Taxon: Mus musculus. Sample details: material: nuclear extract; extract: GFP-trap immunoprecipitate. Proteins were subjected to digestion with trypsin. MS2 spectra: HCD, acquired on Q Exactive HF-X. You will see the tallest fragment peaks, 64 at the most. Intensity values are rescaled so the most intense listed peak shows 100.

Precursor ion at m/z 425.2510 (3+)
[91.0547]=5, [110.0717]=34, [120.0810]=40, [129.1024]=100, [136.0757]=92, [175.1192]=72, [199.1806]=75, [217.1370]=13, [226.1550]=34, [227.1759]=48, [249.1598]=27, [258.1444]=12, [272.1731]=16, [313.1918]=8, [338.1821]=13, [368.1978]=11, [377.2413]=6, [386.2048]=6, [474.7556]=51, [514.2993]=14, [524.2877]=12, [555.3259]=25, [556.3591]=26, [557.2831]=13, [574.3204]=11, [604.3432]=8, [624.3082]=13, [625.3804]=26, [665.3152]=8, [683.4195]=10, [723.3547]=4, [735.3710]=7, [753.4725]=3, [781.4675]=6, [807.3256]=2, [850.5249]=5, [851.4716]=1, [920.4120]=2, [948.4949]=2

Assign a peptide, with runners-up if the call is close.
ILVPKS[Phospho]PVKGR
Confidence: confident
Lower-ranked matches: n/a

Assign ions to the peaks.
175.1192 (y1), 199.1806 (a2), 227.1759 (b2), 313.1918 (y6-H3PO4++), 377.2413 (y7-H3PO4++), 474.7556 (y8++), 524.2877 (y9++), 556.3591 (y5), 625.3804 (y6-H3PO4), 723.3547 (y6), 753.4725 (y7-H3PO4), 850.5249 (y8-H3PO4), 948.4949 (y8)

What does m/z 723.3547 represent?
m/z: 723.3547 | Ion: y6 | Description: the last 6 residues (SPVKGR), charge 1+

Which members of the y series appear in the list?
y1, y5, y6, y8 and y9.

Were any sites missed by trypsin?
The peptide has 2, after K5 and K9.

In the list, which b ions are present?
b2.